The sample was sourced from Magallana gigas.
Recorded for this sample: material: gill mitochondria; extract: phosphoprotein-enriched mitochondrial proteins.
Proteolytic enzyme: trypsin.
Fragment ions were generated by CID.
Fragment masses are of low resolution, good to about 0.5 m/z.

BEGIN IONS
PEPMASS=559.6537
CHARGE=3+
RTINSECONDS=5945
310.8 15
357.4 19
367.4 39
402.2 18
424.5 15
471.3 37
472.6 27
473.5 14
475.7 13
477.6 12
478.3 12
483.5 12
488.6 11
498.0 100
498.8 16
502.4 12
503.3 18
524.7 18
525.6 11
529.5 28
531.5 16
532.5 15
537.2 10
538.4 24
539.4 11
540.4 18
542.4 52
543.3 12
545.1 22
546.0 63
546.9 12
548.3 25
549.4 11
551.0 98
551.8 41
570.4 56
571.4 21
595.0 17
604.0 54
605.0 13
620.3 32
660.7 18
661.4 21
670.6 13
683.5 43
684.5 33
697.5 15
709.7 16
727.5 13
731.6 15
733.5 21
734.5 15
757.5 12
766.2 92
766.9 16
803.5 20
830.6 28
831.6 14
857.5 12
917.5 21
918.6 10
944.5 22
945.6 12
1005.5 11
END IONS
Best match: HSVPQALNFIVNPIK [99%]
PTMs: none
Elemental formula: C78H125N21O20
Error: -1.0 ppm
Matched intensity: 44%
Backbone bonds with an ion: 9 of 14
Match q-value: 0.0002
Organism: Magallana gigas
Peaks accounted for:
ion	m/z
b6^2+	310.8
y3	357.4
b7^2+	367.4
b8^2+	424.5
y4	471.3
b9^2+	498.0
y9^2+	529.5
y5	570.4
y5 isotope	571.4
b11-H2O^2+	595.0
b11^2+	604.0
b6	620.3
y6	683.5
b13^2+	709.7
b7	733.5
b14^2+	766.2
y7	830.6
y7 isotope	831.6
y8	944.5
y8 isotope	945.6